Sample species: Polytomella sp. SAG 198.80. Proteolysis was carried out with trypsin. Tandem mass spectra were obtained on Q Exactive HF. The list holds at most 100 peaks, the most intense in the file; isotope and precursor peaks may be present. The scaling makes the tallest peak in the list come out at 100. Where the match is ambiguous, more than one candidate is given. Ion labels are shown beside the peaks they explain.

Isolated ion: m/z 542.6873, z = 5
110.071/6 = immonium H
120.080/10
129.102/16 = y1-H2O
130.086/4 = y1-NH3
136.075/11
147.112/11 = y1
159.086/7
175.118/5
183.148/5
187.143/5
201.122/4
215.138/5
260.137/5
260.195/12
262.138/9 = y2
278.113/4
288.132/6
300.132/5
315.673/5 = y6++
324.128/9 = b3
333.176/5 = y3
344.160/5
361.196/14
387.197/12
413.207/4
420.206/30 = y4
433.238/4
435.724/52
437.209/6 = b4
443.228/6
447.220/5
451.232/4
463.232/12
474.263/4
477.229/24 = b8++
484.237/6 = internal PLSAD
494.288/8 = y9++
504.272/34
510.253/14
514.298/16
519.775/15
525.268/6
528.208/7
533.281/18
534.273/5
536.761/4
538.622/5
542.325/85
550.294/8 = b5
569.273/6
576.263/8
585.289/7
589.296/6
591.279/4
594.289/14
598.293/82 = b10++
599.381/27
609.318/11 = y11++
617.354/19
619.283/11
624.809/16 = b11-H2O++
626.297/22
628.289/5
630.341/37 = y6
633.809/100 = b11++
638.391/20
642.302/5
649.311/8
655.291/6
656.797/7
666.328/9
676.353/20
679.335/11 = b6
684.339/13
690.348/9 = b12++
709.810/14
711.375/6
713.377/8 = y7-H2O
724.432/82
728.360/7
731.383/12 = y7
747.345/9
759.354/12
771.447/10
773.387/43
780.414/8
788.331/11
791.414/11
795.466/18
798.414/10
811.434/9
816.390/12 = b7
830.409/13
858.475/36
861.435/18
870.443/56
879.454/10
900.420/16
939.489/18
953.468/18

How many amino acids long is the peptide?
Residue count: 24.

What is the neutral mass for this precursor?
That works out to 2708.400 Da: (m/z − 1.00728) × 5.

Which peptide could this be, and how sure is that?
* ADHLLEHHLEALLDDKKTPLSADK, 0.99

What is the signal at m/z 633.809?
m/z 633.809 = b11++; the first 11 residues (ADHLLEHHLEA), charge 2+.

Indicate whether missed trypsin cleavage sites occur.
2 missed, following K16 and K17.

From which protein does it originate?
glycine--tRNA ligase (PPAR00522_LOCUS5943, A0A7S0YAM2, Polytomella parva), residues 170 to 193.